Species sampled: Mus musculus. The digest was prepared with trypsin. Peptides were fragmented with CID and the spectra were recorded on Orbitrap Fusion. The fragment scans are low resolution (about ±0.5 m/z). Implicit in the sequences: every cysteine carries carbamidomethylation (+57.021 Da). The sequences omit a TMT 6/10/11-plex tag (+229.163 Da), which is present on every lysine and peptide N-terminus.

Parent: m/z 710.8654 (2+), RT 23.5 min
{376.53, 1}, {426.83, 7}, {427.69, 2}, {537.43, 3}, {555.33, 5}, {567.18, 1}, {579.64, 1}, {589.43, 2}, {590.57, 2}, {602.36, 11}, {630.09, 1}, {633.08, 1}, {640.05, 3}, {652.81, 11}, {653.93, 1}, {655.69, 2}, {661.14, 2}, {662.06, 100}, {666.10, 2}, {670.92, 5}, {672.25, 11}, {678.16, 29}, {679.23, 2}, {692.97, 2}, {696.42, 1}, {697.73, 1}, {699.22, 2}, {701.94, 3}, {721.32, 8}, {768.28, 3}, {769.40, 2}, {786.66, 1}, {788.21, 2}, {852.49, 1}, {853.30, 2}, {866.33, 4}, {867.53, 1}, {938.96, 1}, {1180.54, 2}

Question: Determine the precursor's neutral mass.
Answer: 1419.716 Da [(m/z − 1.00728) × 2].

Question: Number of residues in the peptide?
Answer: Its length is 8 residues.

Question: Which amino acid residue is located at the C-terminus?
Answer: Lysine, K.

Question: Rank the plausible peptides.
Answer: STHPS(ph)PEK (confidence 0.99)

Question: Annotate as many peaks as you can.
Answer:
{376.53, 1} [unassigned], {426.83, 7} [unassigned], {427.69, 2} [unassigned], {537.43, 3} [b3-H2O], {555.33, 5} [b3], {567.18, 1} [unassigned], {579.64, 1} [unassigned], {589.43, 2} [unassigned], {590.57, 2} [unassigned], {602.36, 11} [y3], {630.09, 1} [unassigned], {633.08, 1} [unassigned], {640.05, 3} [unassigned], {652.81, 11} [unassigned], {653.93, 1} [unassigned], {655.69, 2} [unassigned], {661.14, 2} [unassigned], {662.06, 100} [precursor-H3PO4 2+], {666.10, 2} [unassigned], {670.92, 5} [unassigned], {672.25, 11} [unassigned], {678.16, 29} [unassigned], {679.23, 2} [unassigned], {692.97, 2} [unassigned], {696.42, 1} [unassigned], {697.73, 1} [unassigned], {699.22, 2} [unassigned], {701.94, 3} [precursor-H2O 2+], {721.32, 8} [b5-H3PO4], {768.28, 3} [unassigned], {769.40, 2} [unassigned], {786.66, 1} [unassigned], {788.21, 2} [unassigned], {852.49, 1} [unassigned], {853.30, 2} [unassigned], {866.33, 4} [y5], {867.53, 1} [unassigned], {938.96, 1} [unassigned], {1180.54, 2} [unassigned]

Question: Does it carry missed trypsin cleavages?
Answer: No.

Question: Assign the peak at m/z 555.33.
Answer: You are looking at b3 at m/z 555.33, which corresponds to the first 3 residues (STH), charge 1+.